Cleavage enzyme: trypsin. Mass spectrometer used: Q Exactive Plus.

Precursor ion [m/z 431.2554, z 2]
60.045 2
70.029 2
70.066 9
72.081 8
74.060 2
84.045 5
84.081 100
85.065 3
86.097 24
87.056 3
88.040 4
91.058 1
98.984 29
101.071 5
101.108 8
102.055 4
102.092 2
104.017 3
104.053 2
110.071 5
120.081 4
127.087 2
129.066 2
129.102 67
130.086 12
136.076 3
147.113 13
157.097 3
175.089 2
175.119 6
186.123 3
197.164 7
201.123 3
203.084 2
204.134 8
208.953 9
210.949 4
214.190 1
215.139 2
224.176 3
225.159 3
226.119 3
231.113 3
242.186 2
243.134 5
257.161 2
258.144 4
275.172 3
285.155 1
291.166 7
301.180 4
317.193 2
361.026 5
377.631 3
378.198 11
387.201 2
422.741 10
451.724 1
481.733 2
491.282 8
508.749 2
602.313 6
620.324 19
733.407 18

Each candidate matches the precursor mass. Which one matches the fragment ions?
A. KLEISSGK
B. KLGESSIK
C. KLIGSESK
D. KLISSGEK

A

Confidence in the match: 99%
Assigned peaks:
ion	m/z
imm. S	60.045
imm. E-H2O	84.045
imm. K-NH3	84.081
imm. L/I	86.097
a(1)	101.108
imm. E	102.055
y(1)-H2O	129.102
y(1)-NH3	130.086
y(1)	147.113
y(2)-H2O	186.123
y(2)	204.134
a(2)	214.190
b(2)-H2O	224.176
b(2)-NH3	225.159
b(2)	242.186
y(3)	291.166
y(4)	378.198
prec-NH3²⁺	422.741
y(5)	491.282
y(6)-H2O	602.313
y(6)	620.324
y(7)	733.407